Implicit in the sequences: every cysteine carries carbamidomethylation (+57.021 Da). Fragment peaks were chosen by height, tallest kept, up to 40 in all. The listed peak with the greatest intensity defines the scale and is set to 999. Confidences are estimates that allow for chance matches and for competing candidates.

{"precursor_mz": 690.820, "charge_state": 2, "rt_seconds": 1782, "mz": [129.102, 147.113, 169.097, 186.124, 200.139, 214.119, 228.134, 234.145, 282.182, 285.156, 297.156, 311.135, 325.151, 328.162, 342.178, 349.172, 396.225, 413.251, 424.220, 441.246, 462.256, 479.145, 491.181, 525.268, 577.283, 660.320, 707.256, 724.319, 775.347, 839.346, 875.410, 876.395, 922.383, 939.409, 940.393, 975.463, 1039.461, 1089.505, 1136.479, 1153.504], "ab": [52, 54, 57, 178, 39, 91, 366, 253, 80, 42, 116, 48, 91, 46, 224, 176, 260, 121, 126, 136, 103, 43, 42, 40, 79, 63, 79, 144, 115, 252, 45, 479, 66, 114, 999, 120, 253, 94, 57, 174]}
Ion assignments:
mz,ion
147.113,y1 +K
234.145,y2 +S
349.172,y3 +D
462.256,y4 +L
577.283,y5 +N(deam)
724.319,y6 +M(ox)
839.346,y7 +D
940.393,y8 +T
1039.461,y9 +V
1153.504,y10 +N
228.134,b3 +GGL
342.178,b4 +N
441.246,b5 +V
129.102,y1-H2O
660.320,y6-CH4SO
775.347,y7-CH4SO
876.395,y8-CH4SO
922.383,y8-H2O
975.463,y9-CH4SO
1089.505,y10-CH4SO
1136.479,y10-NH3
325.151,b4-NH3
424.220,b5-NH3
525.268,b6-NH3
200.139,a3
413.251,a5
186.124,int. NV-CO
214.119,int. NV
285.156,int. GLN
479.145,int. TDM(ox)N(deam)
491.181,int. DM(ox)N(deam)L
Match: GGLNVTDM(ox)N(deam)LDSK (0.99)
Formula: C55H93N15O24S
Matched intensity: 86%
Cleavages seen: 10 of 12
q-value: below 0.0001
Organism: Prevotella intermedia
Measured neutral mass: 1379.625 Da
Order not shown by the fragments: G1-L3

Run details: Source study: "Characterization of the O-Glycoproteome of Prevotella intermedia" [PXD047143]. Species sampled: Prevotella intermedia ATCC 25611 = DSM 20706. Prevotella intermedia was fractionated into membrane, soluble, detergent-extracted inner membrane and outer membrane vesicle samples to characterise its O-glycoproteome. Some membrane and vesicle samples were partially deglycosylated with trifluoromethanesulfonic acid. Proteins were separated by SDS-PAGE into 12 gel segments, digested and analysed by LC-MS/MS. The sample: strain: ATCC 25611. The peptides come from proteins digested with trypsin. The instrument used was Orbitrap Fusion Lumos.